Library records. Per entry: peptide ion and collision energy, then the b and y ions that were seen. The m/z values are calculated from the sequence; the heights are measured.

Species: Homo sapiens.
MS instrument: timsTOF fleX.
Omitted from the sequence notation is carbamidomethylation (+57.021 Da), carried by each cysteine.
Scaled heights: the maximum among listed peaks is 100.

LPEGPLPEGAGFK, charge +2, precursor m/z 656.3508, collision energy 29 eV
340.187 97 b_3
422.240 73 y_4
479.261 99 y_5
607.345 32 b_6
608.304 68 y_6
705.357 42 y_7
818.441 62 y_8
833.440 50 b_8
915.493 69 y_9
961.499 100 b_10
972.515 97 y_10
1018.520 46 b_11
1101.557 91 y_11
1198.610 31 y_12

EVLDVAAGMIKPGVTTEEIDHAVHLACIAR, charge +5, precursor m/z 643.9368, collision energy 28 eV
229.118 100 b_2
342.202 80 b_3
470.263 60 y_8²⁺
556.298 50 b_5
574.311 62 y_10²⁺
590.308 55 y_5
627.335 49 b_6
631.825 79 y_11²⁺
690.881 75 b_14²⁺
703.392 7 y_6
752.888 35 y_13²⁺
755.393 52 b_8
840.451 32 y_7
867.933 48 y_15²⁺
918.457 43 y_16²⁺
939.519 14 y_8
996.502 77 y_18²⁺
1010.556 38 y_9
1045.028 55 y_19²⁺
1262.642 58 y_11
1375.726 40 y_12

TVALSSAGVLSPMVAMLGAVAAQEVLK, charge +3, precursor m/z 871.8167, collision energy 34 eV
260.197 9 y_2
359.265 63 y_3
488.308 91 y_4
616.366 100 y_5
630.346 57 b_7
687.367 49 b_8
687.404 63 y_6
758.441 62 y_7
814.449 53 y_16²⁺
857.509 25 y_8
928.546 58 y_9
985.568 33 y_10
986.552 24 b_11
1098.652 20 y_11
1207.163 47 y_25²⁺

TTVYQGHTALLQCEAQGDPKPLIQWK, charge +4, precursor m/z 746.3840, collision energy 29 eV
302.171 54 b_3
333.192 55 y_2
461.251 38 y_3
465.234 44 b_4
480.233 40 b_9²⁺
505.313 79 y_8²⁺
536.775 54 b_10²⁺
593.317 100 b_11²⁺
657.346 58 b_12²⁺
784.472 31 y_6
835.422 41 y_14²⁺
899.451 72 y_15²⁺
955.993 45 y_16²⁺
987.455 51 b_18²⁺
1009.619 30 y_8
1072.542 14 b_10

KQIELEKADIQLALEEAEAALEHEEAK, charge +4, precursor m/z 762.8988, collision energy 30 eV
370.245 51 b_3
499.251 58 y_9²⁺
528.290 65 b_9²⁺
584.832 100 b_10²⁺
599.291 31 y_11²⁺
613.294 28 y_5
648.862 45 b_11²⁺
728.334 48 y_13²⁺
741.414 17 b_6
876.936 31 y_16²⁺
926.458 38 y_8
997.508 15 y_18²⁺
1055.021 40 y_19²⁺
1055.573 6 b_9
1126.537 8 y_10

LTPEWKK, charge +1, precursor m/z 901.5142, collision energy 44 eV
461.287 72 y_3
590.330 81 y_4
687.382 65 y_5
755.409 59 b_6
788.430 100 y_6